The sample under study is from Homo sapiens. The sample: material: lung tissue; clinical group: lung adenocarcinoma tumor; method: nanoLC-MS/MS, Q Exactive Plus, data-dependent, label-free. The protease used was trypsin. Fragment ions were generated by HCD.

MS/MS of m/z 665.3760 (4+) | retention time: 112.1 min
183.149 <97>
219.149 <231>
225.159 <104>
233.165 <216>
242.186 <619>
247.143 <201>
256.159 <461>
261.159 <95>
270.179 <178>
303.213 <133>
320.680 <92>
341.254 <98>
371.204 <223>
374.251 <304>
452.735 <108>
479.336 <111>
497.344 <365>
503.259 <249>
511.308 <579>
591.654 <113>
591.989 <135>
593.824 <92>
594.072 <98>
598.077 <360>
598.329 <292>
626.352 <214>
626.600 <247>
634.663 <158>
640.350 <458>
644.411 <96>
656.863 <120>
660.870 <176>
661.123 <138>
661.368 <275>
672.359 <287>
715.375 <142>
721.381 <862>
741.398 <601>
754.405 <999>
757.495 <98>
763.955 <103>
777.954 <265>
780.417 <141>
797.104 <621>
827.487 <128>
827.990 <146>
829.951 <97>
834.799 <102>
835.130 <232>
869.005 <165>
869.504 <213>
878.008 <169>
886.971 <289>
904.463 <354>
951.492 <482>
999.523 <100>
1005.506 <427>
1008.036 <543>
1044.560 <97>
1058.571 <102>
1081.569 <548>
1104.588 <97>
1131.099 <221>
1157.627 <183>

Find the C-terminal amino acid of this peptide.
Residue: arginine (R).

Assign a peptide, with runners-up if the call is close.
GVLKVFLENVIRDAVTYTEHAKR 99%

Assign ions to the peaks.
303.213: y2+, 374.251: y3+, 511.308: y4+, 256.159: y4++, 640.350: y5+, 320.680: y5++, 741.398: y6+, 371.204: y6++, 904.463: y7+, 452.735: y7++, 1005.506: y8+, 503.259: y8++, 1104.588: y9+, 780.417: y13++, 829.951: y14++, 886.971: y15++, 591.654: y15+++, 951.492: y16++, 634.663: y16+++, 1008.036: y17++, 672.359: y17+++, 1081.569: y18++, 721.381: y18+++, 1131.099: y19++, 754.405: y19+++, 797.104: y20+++, 598.077: y20++++, 834.799: y21+++, 626.352: y21++++, 270.179: b3+, 497.344: b5+, 644.411: b6+, 757.495: b7+, 777.954: b14++, 827.487: b15++, 878.008: b16++, 999.523: y17-NH3++, 479.336: b5-H2O+, 869.504: b8-NH3+, 869.005: b16-H2O++, 242.186: a3+, 660.870: p-H2O++++, 661.123: p-NH3++++, 219.149: internal VF-CO, 233.165: internal FL-CO, 247.143: internal VF, 261.159: internal FL, 341.254: internal VLK, 591.989: y15+++ iso1, 598.329: y20++++ iso1, 626.600: y21++++ iso1, 661.368: p-NH3++++ iso1, 827.990: b15++ iso1, 835.130: y21+++ iso1